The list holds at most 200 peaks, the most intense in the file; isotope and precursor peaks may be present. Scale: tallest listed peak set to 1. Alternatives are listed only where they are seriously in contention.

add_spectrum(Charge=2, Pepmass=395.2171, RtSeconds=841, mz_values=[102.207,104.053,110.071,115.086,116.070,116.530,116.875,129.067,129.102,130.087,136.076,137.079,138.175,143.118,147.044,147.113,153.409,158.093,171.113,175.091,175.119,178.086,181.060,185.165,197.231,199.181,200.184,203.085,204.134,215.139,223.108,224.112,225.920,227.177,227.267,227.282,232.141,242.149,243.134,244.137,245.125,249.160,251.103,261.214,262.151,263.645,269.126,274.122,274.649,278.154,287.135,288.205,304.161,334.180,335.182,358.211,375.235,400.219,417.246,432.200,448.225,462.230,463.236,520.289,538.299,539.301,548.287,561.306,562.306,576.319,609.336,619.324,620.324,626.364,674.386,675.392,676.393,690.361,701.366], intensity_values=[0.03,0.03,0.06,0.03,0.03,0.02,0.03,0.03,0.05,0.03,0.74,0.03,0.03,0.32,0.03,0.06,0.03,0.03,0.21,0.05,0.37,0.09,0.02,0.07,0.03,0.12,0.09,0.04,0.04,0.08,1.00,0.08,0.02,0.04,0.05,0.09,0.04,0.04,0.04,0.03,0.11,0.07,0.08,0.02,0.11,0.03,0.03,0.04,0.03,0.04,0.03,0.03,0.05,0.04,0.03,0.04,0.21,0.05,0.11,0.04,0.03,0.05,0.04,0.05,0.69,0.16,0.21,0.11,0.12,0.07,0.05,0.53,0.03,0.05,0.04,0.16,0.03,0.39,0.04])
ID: VAAMLER (99%)
Chemical formula: C33H60N10O10S
Calculated mass: 788.4215 Da
Precursor mass error: -2.3 ppm
Cleavages seen: 6 of 6
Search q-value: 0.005
Peptide ends: one end was not made by the enzyme
Order not shown by the fragments: none
Annotated peaks:
ion	m/z
y1	175.12
y2	304.16
y3	417.25
y4	548.29
y4 2+	274.65
y5	619.32
y6	690.36
b2	171.11
b3	242.15
y1-NH3	158.09
y2-NH3	287.14
y3-NH3	400.22
a2	143.12
internal AAM	274.12
immonium M	104.05
y5 isotope	620.32

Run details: Enzyme: trypsin. Ions fragmented via HCD.